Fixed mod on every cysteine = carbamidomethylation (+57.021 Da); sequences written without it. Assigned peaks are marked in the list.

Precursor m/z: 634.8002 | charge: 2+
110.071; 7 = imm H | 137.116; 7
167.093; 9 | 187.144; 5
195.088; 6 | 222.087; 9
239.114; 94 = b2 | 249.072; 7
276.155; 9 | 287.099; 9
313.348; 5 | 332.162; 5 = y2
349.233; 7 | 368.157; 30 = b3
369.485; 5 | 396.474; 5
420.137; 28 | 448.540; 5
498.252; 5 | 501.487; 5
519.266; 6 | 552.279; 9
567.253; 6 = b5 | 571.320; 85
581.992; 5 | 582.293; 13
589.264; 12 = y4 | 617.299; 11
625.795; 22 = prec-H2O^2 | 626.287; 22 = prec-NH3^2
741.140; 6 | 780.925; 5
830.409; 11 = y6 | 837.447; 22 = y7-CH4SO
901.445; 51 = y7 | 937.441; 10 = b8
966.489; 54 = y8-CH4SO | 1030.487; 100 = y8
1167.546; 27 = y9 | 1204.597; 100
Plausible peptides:
#1 THEAQIQEM[+15.9949]R[+10.0083] [99%]
Formula: C44[13C]6H83N13[15N]4O19S
Monoisotopic mass: 1267.5855 Da
Precursor error: +0.3 ppm
Matched intensity: 56%
Bonds covered: 7 of 9
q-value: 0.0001
Neutral mass: 1267.586 Da

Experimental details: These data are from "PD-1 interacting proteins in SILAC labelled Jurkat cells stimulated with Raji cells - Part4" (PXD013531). Sample organism: Homo sapiens. Sample details: strain: Jurkat T cells with heavy-labelled Raji B cells; material: PD-1-OST affinity-purified complexes from cell lysate; extract: Strep-Tactin affinity purification. Digestion: trypsin. Data acquired on Orbitrap Fusion Lumos. Where isotope peaks gave a fragment's charge, it was converted to its singly charged m/z.